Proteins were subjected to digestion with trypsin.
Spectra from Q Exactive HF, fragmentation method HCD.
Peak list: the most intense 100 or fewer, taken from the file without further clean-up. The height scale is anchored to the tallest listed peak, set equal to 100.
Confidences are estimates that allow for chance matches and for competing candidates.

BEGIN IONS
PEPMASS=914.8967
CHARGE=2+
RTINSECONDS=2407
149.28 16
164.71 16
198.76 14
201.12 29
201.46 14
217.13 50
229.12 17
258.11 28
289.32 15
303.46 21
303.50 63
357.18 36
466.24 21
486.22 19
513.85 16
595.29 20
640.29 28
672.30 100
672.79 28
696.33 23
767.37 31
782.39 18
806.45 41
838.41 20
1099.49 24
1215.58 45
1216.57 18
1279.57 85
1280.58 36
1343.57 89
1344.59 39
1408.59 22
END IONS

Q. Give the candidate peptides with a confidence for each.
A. {"DIQEPM[+15.9949]M[+15.9949]NAATESFGR": "near certain"}

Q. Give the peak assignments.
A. a2 201.12 | b2 229.12 | int QE 258.11 | b3 357.18 | y4 466.24 | b4 486.22 | y5 595.29 | y12-64^2+ 640.29 | y12^2+ 672.30 | y12^2+ isotope 672.79 | y6 696.33 | y7 767.37 | y8 838.41 | y10 1099.49 | y12 1343.57 | y12 isotope 1344.59

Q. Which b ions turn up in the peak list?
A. b2, b3 and b4.

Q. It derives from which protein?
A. Ubiquilin-like protein (Ubqn, Q9VWD9), residues 231 to 246.

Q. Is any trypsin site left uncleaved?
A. None were missed.

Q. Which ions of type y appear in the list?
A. y4, y5, y6, y7, y8, y10 and y12.